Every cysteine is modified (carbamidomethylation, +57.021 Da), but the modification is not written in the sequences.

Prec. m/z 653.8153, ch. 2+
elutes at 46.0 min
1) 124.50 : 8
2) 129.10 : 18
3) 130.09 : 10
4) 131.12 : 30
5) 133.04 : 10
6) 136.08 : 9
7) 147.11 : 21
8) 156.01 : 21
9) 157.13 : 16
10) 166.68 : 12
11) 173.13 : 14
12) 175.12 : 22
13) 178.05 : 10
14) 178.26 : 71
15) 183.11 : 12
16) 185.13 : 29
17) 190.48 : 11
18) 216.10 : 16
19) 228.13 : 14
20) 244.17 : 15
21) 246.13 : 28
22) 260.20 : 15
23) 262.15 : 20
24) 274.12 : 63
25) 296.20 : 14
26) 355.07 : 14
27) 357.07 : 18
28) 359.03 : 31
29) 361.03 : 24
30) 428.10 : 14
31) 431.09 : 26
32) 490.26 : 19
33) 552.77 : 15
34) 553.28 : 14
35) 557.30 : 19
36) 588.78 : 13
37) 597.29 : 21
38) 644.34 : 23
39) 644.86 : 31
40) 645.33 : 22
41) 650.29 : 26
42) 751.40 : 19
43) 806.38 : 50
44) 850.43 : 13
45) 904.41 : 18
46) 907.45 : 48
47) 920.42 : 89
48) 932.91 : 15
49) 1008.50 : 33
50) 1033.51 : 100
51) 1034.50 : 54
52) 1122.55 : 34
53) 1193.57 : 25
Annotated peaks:
175.12 → y1 +R
262.15 → y2 +S
490.26 → y4 +VE
650.29 → y5 +C
806.38 → y7 +GV
920.42 → y8 +N
1033.51 → y9 +L
274.12 → b2 +IC
246.13 → a2
133.04 → imm. C(cam)
Top hit: ICLNGVCVESR
Estimated probability: 99%
Modifications: only the fixed ones | Chemical formula: C52H91N17O18S2 | Calculated mass: 1305.6169 Da | Precursor error: -0.7 ppm | Explained intensity: 32% | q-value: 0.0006 | Protein: Disintegrin and metalloproteinase domain-containing protein 32 (Adam32, Q8K410) | Residues: 613-623 | Observed mass: 1305.616 Da | Stretches of unproven order: I1-C2, G5-V6, V8-E9

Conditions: Organism of origin: Mus musculus. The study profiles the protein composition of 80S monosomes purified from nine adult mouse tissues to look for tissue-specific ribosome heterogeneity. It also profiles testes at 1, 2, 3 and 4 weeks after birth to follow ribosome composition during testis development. Enzyme used for proteolysis: trypsin. For these measurements the instrument was Orbitrap Fusion Lumos and fragmentation was done by HCD.